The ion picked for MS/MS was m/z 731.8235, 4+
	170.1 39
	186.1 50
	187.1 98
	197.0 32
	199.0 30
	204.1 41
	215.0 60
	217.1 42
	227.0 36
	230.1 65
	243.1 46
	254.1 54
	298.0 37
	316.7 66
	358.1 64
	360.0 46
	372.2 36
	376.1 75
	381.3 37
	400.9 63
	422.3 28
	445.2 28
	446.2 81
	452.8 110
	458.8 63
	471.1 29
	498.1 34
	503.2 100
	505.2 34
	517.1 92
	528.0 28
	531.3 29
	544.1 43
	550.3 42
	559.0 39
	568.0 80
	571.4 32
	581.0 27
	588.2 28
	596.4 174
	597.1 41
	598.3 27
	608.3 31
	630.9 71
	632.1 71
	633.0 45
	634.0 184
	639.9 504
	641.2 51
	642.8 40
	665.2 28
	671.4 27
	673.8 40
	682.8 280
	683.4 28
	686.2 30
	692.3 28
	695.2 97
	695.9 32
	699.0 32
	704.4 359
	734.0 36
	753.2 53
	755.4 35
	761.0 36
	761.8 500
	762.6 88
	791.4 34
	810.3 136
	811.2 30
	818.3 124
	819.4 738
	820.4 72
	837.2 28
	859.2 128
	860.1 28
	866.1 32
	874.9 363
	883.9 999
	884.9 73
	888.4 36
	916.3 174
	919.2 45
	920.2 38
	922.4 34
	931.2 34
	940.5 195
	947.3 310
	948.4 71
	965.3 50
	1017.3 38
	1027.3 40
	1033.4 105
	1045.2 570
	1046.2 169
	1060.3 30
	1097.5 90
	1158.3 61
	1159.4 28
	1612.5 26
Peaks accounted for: y1 +K[TMT6plex] at 376.1; y2 +E at 505.2; y5^2+ +NRE at 452.8; y6 +E at 1033.4; y6^2+ at 517.1; y7^2+ +T at 568.0; y8^2+ +G at 596.4; y9^2+ +S at 639.9; y10^2+ +E at 704.4; y11^2+ +D at 761.8; y12^2+ +D at 819.4; y13^2+ +E at 883.9; y14^2+ +I at 940.5; b2 +[TMT6plex]-FS[Phospho] at 544.1; b5 +GEE at 859.2; b6 +G at 916.3; b7 +E at 1045.2; b8 +I at 1158.3; y1-18 at 358.1; y10-18^2+ at 695.2; y12-18^2+ at 810.3; y13-18^2+ at 874.9; b2-98 at 446.2; b3-98 at 503.2; b4-98 at 632.1; b7-98 at 947.3; b7-18 at 1027.3; b6-98 or b13-98^2+ at 818.3; b5 iso1 at 860.1; b7-98 iso1 at 948.4; b7 iso1 at 1046.2; b8 iso1 at 1159.4
Proposed peptide: [TMT6plex]-FS[Phospho]GEEGEIEDDESGTENREEK[TMT6plex] [firm, 99%]
Elemental formula: C111[13C]8H185N28[15N]2O53P
Precursor error: -0.0 ppm
Explained intensity: 67%
Protein's organism: Homo sapiens
Stretches of unproven order: F1-S2, G3-E5, N17-E19

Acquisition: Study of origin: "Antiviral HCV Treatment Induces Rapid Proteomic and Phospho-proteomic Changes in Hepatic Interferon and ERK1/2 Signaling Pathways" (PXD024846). Species: Homo sapiens. Conditions of this sample: material: liver biopsy; clinical group: chronic hepatitis C virus infection; treatment: before and after direct-acting antiviral therapy mixed in TMT plex. Instrument for these spectra: Orbitrap Fusion. Fragment masses are of low resolution, good to about 0.5 m/z.